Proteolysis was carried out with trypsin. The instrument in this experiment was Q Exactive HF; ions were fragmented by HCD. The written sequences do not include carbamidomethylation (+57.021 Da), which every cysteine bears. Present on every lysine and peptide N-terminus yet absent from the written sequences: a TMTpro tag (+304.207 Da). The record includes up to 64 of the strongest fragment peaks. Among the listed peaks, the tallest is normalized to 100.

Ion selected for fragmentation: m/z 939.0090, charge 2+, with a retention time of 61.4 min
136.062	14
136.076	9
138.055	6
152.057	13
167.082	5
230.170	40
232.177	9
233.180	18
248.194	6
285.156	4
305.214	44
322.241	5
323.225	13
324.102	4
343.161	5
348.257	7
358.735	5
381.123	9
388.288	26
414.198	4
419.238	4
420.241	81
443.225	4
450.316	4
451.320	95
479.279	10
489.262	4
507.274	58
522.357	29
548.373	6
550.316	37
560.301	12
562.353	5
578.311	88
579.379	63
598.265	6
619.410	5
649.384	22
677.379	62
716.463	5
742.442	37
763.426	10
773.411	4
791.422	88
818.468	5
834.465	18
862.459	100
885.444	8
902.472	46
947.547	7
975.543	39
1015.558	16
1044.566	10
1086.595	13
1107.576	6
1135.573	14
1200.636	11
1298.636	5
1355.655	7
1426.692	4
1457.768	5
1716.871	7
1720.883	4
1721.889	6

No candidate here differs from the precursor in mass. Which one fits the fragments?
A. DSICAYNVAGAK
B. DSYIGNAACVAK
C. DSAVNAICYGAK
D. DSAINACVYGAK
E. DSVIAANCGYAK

C, namely DSAVNAICYGAK. In terms of matched b and y ions, the counts are 9 for A, 7 for B, 20 for C, 12 for D and 11 for E.

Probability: 99%
Labelled peaks:
| m/z | ion |
|---|---|
| 136.076 | immonium Y |
| 285.156 | internal-AVN |
| 305.214 | cleaved tag |
| 324.102 | internal-CY |
| 381.123 | internal-CYG |
| 420.241 | b1 |
| 451.320 | y1 |
| 479.279 | a2 |
| 489.262 | b2-H2O |
| 507.274 | b2 |
| 522.357 | y2 |
| 550.316 | a3 |
| 560.301 | b3-H2O |
| 562.353 | y3-NH3 |
| 578.311 | b3 |
| 579.379 | y3 |
| 649.384 | a4 |
| 677.379 | b4 |
| 742.442 | y4 |
| 763.426 | a5 |
| 773.411 | b5-H2O |
| 791.422 | b5 |
| 834.465 | a6 |
| 862.459 | b6 |
| 885.444 | y5-NH3 |
| 902.472 | y5 |
| 947.547 | a7 |
| 975.543 | b7 |
| 1015.558 | y6 |
| 1086.595 | y7 |
| 1107.576 | a8 |
| 1135.573 | b8 |
| 1200.636 | y8 |
| 1298.636 | b9 |
| 1355.655 | b10 |
| 1426.692 | b11 |
| 1457.768 | y11 |